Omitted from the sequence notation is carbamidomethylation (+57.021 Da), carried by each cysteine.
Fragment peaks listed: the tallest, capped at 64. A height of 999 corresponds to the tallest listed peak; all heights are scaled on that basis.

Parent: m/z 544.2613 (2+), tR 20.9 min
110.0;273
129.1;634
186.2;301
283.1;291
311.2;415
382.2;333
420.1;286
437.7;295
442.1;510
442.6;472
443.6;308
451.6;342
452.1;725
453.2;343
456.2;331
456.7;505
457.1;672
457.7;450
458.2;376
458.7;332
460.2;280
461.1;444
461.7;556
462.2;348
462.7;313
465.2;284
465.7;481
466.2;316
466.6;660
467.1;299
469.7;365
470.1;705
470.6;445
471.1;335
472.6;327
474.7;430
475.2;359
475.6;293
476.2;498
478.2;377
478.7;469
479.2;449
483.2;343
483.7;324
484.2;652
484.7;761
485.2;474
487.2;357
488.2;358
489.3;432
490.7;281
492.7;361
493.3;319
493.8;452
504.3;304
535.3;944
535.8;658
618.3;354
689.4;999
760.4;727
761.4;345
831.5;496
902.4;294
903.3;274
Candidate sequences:
1) QGAAAAEAEGGR [0.99]
Modified residues: none
Molecular formula: C42H70N16O18
Error: +2.4 ppm
Explained intensity: 19%
Cleavages seen: 6 of 11
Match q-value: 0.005
Neutral mass: 1086.508 Da
Order not shown by the fragments: Q1-G2, A8-R12
Peaks accounted for: 186.2 [b2], 311.2 [b4-NH3], 489.3 [y5], 535.3 [precursor-H2O++], 618.3 [y6], 689.4 [y7], 760.4 [y8], 761.4 [y8 M+1], 831.5 [y9], 902.4 [y10]

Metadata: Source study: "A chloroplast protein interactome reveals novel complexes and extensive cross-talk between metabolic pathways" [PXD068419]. The sample originates from Chlamydomonas reinhardtii. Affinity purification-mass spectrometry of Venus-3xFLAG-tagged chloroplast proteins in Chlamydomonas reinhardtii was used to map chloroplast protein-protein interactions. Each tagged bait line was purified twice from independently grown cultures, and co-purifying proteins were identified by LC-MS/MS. The protease used was trypsin. The peptides were measured on Orbitrap Fusion Lumos. MS2 resolution: low (0.5 m/z tolerance).